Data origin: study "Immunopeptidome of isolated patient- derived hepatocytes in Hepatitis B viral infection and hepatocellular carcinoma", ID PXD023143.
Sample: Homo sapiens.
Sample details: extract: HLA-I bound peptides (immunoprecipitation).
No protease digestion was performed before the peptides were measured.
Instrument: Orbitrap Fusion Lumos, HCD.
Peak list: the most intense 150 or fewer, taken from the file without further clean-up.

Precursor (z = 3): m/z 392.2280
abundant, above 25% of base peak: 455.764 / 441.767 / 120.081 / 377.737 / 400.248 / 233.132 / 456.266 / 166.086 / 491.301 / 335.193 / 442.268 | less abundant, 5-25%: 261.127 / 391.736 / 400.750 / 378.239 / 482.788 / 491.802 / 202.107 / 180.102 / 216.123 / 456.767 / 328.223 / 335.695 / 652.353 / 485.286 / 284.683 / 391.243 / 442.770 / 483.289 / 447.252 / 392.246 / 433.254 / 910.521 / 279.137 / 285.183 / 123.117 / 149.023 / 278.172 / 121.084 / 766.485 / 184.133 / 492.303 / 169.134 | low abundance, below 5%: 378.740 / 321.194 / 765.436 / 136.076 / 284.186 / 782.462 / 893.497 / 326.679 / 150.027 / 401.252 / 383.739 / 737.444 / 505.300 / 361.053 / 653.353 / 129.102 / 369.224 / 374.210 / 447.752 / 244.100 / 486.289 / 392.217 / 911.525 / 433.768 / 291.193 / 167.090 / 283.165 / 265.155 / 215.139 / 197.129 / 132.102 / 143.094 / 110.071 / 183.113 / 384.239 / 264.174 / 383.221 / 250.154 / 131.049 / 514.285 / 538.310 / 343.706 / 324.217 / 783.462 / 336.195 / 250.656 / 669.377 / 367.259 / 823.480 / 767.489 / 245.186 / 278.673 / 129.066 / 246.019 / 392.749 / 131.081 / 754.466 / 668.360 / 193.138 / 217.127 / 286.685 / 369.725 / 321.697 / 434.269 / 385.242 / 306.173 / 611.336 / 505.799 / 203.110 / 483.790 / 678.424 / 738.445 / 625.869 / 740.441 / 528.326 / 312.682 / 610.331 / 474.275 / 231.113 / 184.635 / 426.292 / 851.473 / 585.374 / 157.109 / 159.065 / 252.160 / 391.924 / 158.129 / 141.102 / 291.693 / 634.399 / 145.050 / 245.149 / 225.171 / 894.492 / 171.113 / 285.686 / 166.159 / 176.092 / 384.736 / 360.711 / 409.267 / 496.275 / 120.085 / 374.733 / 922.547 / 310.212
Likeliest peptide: RIRENIQVF
Posterior probability: 99%
Mods: none
Monoisotopic mass: 1173.6618 Da
Error: +0.3 ppm
Matched intensity: 35%
Cleavages seen: 6 of 8
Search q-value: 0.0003
Species: Homo sapiens
Peaks accounted for: 455.764 -> b(7)^2, 120.081 -> imm(F), 456.266 -> b(7)^2 M+1, 166.086 -> y(1), 335.193 -> b(5)^2, 456.767 -> b(7)^2 M+2, 335.695 -> b(5)^2 M+1, 652.353 -> b(5)-NH3, 447.252 -> b(7)-NH3^2, 910.521 -> b(7), 278.172 -> b(4)^2, 121.084 -> imm(F) M+1, 765.436 -> b(6)-NH3, 782.462 -> b(6), 893.497 -> b(7)-NH3, 326.679 -> b(5)-NH3^2, 505.300 -> b(8)^2, 653.353 -> b(5)-NH3 M+1, 447.752 -> b(7)-NH3^2 M+1, 911.525 -> b(7) M+1, 167.090 -> y(1) M+1, 265.155 -> y(2), 383.221 -> b(6)-NH3^2, 538.310 -> b(4)-NH3, 783.462 -> b(6) M+1, 336.195 -> b(5)^2 M+2, 669.377 -> b(5), 278.673 -> b(4)^2 M+1, 754.466 -> a(6), 505.799 -> b(8)^2 M+1, 426.292 -> b(3), 894.492 -> b(7)-NH3 M+1, 409.267 -> b(3)-NH3